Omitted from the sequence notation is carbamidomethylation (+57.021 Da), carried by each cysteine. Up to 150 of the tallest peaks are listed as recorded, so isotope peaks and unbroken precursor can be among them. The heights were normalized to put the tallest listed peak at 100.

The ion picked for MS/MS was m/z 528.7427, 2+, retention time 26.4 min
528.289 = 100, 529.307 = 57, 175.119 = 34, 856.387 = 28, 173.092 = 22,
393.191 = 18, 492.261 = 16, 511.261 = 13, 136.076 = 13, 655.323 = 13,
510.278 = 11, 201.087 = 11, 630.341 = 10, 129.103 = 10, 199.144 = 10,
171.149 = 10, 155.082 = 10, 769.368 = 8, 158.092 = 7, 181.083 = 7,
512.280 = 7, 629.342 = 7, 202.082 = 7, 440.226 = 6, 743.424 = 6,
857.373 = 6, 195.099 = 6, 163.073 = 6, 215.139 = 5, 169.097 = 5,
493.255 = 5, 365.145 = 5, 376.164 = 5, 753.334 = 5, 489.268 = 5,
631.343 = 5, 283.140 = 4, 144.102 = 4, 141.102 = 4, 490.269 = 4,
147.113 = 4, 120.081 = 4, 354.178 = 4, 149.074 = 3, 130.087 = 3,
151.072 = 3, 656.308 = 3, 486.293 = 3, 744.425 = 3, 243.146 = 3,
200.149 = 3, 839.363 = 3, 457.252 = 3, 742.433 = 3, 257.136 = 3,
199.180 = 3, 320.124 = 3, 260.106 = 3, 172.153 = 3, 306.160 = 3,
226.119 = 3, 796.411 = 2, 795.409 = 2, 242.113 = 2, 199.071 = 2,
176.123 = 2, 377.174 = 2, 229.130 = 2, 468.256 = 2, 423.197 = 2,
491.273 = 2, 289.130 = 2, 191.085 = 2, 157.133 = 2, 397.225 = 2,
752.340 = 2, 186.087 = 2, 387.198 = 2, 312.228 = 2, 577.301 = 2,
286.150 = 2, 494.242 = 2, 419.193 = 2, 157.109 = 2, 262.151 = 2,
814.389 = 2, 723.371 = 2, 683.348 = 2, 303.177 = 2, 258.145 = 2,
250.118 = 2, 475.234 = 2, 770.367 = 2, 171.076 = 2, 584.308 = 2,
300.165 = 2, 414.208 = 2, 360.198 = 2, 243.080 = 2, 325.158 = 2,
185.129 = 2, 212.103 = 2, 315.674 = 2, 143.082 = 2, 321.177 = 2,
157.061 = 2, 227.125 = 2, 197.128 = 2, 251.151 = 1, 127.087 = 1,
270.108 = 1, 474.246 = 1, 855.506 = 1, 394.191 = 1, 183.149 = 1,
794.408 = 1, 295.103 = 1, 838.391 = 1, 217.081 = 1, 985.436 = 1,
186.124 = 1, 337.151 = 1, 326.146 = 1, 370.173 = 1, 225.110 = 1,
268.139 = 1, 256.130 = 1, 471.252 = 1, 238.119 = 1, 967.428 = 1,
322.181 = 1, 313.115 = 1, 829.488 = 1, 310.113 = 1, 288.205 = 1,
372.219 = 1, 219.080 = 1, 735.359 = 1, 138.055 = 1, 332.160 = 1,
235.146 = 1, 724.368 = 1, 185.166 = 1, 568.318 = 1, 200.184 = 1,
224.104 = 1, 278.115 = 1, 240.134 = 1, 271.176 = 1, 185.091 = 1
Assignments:
- y1, 175.119
- a2, 173.092
- y3, 393.191
- y4, 492.261
- Y immonium, 136.076
- y5, 655.323
- b2, 201.087
- y6, 769.368
- y1-17, 158.092
- internal SNY, 365.145
- y3-17, 376.164
- y2, 306.160
- y1 isotope, 176.123
- y2-17, 289.130
- y6-17, 752.340
- y1-18, 157.109
- y4-17, 475.234
- y6 isotope, 770.367
- b3-18, 270.108
- y4-18, 474.246
- y3 isotope, 394.191
- y7-18, 838.391
- y8, 985.436
- y4-17^2+, 238.119
- y8-18, 967.428
Best match: AESNYVSMR, 99%
PTMs: none
Molecular formula: C43H69N13O16S
Precursor mass error: +0.2 ppm
Explained intensity: 24%
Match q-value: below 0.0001
Source protein: Pleckstrin homology domain-containing family S member 1 (Plekhs1, Q8BW88)
Organism: Mus musculus
Measured neutral mass: 1055.471 Da
Residues the ladder does not order: none

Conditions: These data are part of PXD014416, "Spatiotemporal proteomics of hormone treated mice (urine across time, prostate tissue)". Organism: Mus musculus. The sample: material: prostate; treatment: untreated; time: 8 weeks. Cleavage enzyme: trypsin. Run on Q Exactive, fragmented with HCD.